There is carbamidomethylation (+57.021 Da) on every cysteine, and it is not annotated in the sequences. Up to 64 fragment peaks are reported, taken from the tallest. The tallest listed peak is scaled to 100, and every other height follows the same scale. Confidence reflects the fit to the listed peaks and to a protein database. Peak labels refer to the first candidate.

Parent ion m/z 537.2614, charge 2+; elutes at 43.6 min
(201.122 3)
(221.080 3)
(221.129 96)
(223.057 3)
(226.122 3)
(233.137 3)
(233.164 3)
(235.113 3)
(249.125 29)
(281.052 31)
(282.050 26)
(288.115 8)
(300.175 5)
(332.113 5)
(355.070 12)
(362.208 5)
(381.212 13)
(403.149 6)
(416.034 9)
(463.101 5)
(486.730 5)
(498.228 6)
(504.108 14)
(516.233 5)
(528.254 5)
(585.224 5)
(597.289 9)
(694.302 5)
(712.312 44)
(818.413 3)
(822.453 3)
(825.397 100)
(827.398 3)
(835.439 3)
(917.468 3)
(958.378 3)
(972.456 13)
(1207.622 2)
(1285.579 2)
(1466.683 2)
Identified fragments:
ion	m/z
y3	381.212
y5	597.289
y6	712.312
y7	825.397
y8	972.456
y8^2+	486.730
b2	249.125
b3	362.208
y6-H2O	694.302
a2	221.129
precursor-H2O^2+	528.254
Ranked matches: {"TFLDSEAYK": 0.99}
Molecular formula: C49H72N10O17 | Monoisotopic mass: 1072.5077 Da | Precursor mass error: +0.5 ppm | Matched intensity: 64% | Bonds covered: 5 of 8 | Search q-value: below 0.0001 | Stretches of unproven order: S5-E6, A7-K9

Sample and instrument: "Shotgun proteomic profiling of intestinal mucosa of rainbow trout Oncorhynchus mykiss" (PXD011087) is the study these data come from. The sample originates from Oncorhynchus mykiss. Protease for the digest: trypsin. MS/MS acquired on TripleTOF 5600.